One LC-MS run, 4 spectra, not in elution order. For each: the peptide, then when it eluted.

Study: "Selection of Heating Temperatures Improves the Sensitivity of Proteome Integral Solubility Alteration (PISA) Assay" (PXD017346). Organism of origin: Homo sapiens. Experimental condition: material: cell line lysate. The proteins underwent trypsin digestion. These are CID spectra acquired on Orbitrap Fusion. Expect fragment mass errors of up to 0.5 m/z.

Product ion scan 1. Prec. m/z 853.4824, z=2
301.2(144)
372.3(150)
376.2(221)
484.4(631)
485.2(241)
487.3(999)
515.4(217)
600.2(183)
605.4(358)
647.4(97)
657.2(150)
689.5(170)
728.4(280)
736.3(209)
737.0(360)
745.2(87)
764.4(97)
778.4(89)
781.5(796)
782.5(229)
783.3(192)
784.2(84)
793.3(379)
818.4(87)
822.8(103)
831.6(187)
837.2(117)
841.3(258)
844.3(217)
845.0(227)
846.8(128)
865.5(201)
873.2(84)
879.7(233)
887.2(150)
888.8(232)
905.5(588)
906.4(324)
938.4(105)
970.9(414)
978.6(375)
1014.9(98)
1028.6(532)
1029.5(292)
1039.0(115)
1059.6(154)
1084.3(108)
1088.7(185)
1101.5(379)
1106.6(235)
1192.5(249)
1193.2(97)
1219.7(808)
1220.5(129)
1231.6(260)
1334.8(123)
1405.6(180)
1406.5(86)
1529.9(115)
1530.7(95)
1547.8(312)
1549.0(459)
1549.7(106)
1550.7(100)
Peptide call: [TMT6plex]-AADLQLEMTQK[TMT6plex], 0.99
Identified fragments:
ion	m/z
y1	376.2
y3	605.4
y4	736.3
y5	865.5
y6	978.6
y7	1106.6
y8	1219.7
y9	1334.8
y10	1405.6
b1	301.2
b2	372.3
b3	487.3
b4	600.2
b5	728.4
b8	1101.5
precursor-H2O^2	844.3
y10 iso1	1406.5
Eluted at 21.2 min

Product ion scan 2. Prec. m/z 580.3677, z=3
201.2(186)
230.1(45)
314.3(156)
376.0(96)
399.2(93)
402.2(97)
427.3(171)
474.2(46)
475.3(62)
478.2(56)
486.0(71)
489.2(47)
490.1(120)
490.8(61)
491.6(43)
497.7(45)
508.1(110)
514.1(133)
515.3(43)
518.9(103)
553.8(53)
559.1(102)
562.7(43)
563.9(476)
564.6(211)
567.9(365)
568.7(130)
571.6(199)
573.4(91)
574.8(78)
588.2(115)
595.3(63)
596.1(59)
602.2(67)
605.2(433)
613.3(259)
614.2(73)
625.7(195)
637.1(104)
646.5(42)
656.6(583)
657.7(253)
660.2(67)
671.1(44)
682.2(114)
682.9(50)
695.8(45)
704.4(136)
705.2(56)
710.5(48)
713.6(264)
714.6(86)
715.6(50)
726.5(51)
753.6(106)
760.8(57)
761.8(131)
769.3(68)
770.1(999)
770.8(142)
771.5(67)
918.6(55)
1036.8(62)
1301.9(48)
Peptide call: SILLSVPLLVVDNK[TMT6plex], 0.99
Identified fragments:
ion	m/z
y1	376.0
y2	490.1
y3	605.2
y4	704.4
y5^2	402.2
y8^2	563.9
y10^2	656.6
y11^2	713.6
y12^2	770.1
b2	201.2
b3	314.3
b4	427.3
b5	514.1
b7	710.5
b11^2	567.9
b12^2	625.7
b13^2	682.2
y3-NH3	588.2
b6-H2O	595.3
b9-H2O	918.6
b11-H2O^2	559.1
a4	399.2
b6 or y9^2	613.3
Eluted at 63.7 min

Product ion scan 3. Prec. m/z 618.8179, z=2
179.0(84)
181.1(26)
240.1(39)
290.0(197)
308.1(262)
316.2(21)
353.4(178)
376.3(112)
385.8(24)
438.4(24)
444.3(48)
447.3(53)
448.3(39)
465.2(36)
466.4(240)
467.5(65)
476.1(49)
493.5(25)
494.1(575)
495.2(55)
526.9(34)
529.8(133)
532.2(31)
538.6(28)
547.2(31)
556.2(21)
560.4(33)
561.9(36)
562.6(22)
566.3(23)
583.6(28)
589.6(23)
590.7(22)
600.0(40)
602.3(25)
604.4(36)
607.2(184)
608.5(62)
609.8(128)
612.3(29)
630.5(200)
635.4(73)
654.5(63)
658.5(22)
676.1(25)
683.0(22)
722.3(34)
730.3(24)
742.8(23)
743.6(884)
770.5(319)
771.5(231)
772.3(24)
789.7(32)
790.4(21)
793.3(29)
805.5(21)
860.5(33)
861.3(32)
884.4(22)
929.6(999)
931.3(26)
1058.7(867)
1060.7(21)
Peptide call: [TMT6plex]-TLWIWEC[Carbamidomethyl], 0.99
Identified fragments:
ion	m/z
y1	179.0
y2	308.1
y3	494.1
y4	607.2
y5	793.3
b2	444.3
b3	630.5
b4	743.6
b5	929.6
b6	1058.7
y2-H2O	290.0
y3-H2O	476.1
b3-H2O	612.3
a3	602.3
precursor-H2O^2	609.8
y3 iso1	495.2
Eluted at 53.3 min

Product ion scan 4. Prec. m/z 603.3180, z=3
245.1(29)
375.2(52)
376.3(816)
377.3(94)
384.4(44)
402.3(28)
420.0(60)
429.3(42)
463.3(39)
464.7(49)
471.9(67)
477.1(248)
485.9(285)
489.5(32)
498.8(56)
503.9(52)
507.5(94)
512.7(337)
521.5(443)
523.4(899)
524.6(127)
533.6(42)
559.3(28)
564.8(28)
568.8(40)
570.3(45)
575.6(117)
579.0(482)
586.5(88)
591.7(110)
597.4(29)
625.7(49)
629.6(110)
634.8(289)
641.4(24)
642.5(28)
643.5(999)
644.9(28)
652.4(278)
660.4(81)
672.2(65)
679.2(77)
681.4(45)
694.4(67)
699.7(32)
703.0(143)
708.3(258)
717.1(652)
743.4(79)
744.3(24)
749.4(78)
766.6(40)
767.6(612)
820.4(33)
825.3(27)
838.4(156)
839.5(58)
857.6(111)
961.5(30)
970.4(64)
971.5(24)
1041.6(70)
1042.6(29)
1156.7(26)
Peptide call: TGREDIANLADEFK[TMT6plex], 0.99
Identified fragments:
ion	m/z
y1	376.3
y2	523.4
y3	652.4
y4^2	384.4
y5	838.4
y8^2	568.8
b5	559.3
b7	743.4
b8	857.6
b8^2	429.3
b9	970.4
b9^2	485.9
b10	1041.6
b10^2	521.5
b11	1156.7
b11^2	579.0
b12^2	643.5
b13^2	717.1
b12-H2O^2 or b12-NH3^2	634.8
b13-NH3^2 or b13-H2O^2	708.3
y1 iso1	377.3
b7 iso1	744.3
b9 iso1	971.5
b10 iso1	1042.6
Eluted at 22.0 min